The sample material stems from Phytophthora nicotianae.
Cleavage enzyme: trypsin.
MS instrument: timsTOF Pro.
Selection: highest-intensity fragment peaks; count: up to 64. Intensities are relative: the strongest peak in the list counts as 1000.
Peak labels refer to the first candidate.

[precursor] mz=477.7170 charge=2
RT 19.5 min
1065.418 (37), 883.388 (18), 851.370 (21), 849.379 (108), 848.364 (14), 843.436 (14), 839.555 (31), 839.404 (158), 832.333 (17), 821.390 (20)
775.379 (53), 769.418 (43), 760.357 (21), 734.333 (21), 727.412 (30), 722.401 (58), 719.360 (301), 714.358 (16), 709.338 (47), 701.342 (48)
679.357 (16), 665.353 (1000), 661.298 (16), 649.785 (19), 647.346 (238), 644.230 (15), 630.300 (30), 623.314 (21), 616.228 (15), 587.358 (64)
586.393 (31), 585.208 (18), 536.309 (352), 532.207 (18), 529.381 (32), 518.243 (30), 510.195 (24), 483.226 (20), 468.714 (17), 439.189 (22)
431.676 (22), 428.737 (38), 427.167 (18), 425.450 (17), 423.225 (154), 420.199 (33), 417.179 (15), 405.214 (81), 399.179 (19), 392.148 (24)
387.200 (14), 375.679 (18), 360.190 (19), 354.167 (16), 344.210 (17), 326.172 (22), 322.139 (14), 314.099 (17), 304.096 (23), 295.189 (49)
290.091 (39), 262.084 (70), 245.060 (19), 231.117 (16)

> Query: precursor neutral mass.
Multiplying (m/z − 1.00728) by 2 gives a neutral mass of 953.419 Da.

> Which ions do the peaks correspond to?
423.225 (y3+ +EFK) | 536.309 (y4+ +L) | 665.353 (y5+ +E) | 839.404 (y6+ +C[+71.0371]) | 420.199 (y6++) | 532.207 (b4+) | 405.214 (y3-H2O+) | 647.346 (y5-H2O+) | 821.390 (y6-H2O+) | 262.084 (a2+) | 468.714 (precursor-H2O++) | 304.096 (internal C[+71.0371]E) | 417.179 (internal C[+71.0371]EL)

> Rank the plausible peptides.
DC[+71.0371]ELEFK (good, 90%)

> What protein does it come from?
Bacterial Pleckstrin homology domain-containing protein (AM587_10009334, A0A0W8BVI7), residues 319 to 325; the same sequence is also encoded elsewhere (other genes: 3).

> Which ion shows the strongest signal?
At m/z 665.353 the ion is y5+, which denotes the last 5 residues (ELEFK), charge 1+.

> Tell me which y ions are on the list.
y3, y4, y5 and y6.

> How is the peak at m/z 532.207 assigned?
m/z 532.207, ion b4+, the first 4 residues (DCEL), charge 1+.